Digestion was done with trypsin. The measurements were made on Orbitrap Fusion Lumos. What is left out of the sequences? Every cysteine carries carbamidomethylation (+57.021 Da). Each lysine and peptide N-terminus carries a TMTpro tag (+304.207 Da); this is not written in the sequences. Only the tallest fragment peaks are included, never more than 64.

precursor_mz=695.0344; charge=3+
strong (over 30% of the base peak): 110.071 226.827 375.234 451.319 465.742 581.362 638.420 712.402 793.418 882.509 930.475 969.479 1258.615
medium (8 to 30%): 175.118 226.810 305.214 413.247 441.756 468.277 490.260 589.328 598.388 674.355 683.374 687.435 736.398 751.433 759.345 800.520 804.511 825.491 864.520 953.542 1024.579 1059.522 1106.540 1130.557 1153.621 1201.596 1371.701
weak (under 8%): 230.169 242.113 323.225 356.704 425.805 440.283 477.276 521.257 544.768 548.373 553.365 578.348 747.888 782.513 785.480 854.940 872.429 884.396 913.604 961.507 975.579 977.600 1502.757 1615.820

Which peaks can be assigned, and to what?
110.071 [imm H], 175.118 [y1], 305.214 [tag ion], 375.234 [y3], 440.283 [a1], 465.742 [y8++], 468.277 [b1], 490.260 [y4], 521.257 [y9-H2O++], 553.365 [a2], 581.362 [b2], 589.328 [y5], 674.355 [b10++], 712.402 [b3], 736.398 [y6], 747.888 [b11++], 793.418 [y7], 825.491 [b4], 854.940 [b13++], 882.509 [b5], 930.475 [y8], 953.542 [b6], 1024.579 [b7], 1059.522 [y9], 1130.557 [y10], 1153.621 [b8], 1201.596 [y11], 1258.615 [y12], 1371.701 [y13], 1615.820 [y15]

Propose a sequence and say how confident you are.
#1 YLMIGAAEHGFVDTVR (99%)

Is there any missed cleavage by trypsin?
None present.